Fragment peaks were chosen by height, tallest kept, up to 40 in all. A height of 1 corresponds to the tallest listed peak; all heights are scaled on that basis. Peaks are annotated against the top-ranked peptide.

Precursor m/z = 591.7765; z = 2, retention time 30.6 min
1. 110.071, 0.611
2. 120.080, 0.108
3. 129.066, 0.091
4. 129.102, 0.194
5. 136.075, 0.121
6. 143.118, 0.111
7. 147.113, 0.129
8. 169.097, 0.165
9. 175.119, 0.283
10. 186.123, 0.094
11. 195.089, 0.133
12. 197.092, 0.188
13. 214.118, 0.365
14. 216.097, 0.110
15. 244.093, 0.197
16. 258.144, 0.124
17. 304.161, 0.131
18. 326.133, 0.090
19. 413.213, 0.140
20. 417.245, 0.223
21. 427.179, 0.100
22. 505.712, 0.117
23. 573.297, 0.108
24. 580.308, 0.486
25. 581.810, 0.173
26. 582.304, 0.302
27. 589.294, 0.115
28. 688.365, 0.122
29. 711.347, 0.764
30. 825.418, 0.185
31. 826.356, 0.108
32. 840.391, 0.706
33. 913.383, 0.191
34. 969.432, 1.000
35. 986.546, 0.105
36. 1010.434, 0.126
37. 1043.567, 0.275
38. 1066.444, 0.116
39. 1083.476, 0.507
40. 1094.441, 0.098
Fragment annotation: 969.432 -> y(7)+, 711.347 -> y(5)+, 840.391 -> y(6)+, 1083.476 -> y(8)+, 580.308 -> y(4)+, 214.118 -> b(2)+, 175.119 -> y(1)+, 417.245 -> y(3)+, 244.093 -> NE internal, 197.092 -> b(2)-NH3+, 304.161 -> y(2)+, 136.075 -> imm Y, 1066.444 -> y(8)-NH3+, 216.097 -> NE-CO internal, 186.123 -> a(2)+, 326.133 -> b(3)-NH3+
Rank 1: VNEEMYIER (confident)
Theoretical neutral mass: 1181.5387 Da; Error: -0.2 ppm; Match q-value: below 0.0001; Precursor neutral mass: 1181.538 Da

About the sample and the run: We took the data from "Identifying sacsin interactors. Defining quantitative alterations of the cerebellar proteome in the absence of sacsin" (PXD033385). Organisms in this study: Homo sapiens and Mus musculus. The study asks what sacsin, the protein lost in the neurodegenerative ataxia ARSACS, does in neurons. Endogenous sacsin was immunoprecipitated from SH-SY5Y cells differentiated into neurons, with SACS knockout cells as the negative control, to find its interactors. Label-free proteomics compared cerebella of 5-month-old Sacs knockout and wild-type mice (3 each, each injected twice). Sample details: strain: C57BL/6; material: cerebellum; genotype: wild type; extract: whole tissue lysate (8 M urea); method: Orbitrap Exploris 480. The peptides come from proteins digested with trypsin. The experiment used HCD for fragmentation.